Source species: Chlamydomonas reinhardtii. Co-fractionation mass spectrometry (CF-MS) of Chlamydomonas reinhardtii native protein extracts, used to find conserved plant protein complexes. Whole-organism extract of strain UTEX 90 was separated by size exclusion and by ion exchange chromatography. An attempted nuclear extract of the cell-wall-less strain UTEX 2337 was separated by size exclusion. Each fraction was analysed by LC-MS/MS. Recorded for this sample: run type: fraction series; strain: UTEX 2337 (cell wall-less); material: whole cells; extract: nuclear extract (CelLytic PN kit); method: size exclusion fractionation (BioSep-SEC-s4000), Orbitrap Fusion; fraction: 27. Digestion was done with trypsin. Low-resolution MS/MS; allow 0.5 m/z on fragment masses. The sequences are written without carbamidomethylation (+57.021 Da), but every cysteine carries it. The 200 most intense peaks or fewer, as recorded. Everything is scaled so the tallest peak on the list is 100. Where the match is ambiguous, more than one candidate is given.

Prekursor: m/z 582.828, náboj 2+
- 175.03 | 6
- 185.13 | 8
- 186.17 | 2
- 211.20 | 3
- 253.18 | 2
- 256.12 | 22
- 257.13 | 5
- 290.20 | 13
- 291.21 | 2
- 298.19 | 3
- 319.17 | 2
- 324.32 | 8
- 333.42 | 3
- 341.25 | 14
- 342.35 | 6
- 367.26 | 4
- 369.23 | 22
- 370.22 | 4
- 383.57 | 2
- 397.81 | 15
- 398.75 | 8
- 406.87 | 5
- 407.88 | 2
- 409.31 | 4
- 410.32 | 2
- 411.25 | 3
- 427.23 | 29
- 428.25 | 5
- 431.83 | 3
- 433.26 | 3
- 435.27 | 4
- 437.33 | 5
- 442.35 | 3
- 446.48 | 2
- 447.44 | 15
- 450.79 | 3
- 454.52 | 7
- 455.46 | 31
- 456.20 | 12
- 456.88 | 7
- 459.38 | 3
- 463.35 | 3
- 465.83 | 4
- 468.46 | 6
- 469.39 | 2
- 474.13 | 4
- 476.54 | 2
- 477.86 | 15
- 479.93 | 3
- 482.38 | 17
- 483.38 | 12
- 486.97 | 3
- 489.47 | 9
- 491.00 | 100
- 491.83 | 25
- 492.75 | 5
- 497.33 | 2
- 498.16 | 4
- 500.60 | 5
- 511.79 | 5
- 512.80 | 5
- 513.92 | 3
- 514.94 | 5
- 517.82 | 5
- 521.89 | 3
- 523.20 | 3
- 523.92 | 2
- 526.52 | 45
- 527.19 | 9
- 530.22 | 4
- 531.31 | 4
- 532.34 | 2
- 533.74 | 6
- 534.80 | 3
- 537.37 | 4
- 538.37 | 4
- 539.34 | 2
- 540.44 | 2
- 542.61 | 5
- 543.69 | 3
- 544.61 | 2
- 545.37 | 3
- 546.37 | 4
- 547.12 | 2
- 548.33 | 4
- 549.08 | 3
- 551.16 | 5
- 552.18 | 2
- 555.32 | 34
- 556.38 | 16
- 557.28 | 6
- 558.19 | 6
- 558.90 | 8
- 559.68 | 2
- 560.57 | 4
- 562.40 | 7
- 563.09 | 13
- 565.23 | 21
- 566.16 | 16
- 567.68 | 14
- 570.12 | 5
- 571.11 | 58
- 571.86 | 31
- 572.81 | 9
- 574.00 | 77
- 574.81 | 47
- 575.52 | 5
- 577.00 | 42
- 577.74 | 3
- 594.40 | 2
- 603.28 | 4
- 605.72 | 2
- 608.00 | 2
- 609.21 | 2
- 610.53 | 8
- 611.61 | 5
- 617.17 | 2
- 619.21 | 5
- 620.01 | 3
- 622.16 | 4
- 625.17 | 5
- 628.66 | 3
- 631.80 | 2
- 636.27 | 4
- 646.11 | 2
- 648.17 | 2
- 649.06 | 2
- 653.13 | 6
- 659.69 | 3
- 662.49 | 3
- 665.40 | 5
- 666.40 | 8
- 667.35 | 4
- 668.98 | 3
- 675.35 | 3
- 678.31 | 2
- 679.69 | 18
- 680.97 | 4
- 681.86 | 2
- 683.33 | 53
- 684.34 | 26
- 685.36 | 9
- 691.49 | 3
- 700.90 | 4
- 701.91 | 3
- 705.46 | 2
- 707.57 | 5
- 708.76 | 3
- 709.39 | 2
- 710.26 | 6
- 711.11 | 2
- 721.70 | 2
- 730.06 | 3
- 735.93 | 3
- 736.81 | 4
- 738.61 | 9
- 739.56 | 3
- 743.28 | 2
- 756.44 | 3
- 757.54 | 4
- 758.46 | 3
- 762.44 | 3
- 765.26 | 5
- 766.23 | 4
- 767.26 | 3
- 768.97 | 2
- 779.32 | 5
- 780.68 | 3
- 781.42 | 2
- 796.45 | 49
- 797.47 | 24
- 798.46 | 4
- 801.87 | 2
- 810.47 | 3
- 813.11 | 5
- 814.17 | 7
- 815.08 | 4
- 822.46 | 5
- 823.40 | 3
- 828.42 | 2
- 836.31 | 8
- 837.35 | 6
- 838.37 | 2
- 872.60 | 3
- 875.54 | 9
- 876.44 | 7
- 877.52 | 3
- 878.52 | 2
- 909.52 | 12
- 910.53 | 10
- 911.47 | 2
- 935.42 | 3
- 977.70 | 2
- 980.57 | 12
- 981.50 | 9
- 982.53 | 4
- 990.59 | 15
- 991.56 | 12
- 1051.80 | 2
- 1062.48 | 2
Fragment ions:
ion	m/z
y2	290.20
y3	427.23
y4	555.32
y5	683.33
y6	796.45
y7	909.52
y7^2	455.46
y8	980.57
y8^2	491.00
y9^2	526.52
b2	185.13
b3	256.12
b4	369.23
b5	482.38
b6	610.53
b7	738.61
b8	875.54
b9	990.59
a4	341.25
p-18^2	574.00
b4 iso1	370.22
y3 iso1	428.25
y4 iso1	556.38
y5 iso1	684.34
b7 iso1	739.56
y6 iso1	797.47
y8 iso1	981.50
b9 iso1	991.56
Match: IAALLQQHDR (confidence 0.99)
Modifications: none | Formula: C50H85N17O15 | Theoretical neutral mass: 1163.6411 Da | Cleavages seen: 9 of 9 | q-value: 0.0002 | Residues the ladder does not order: none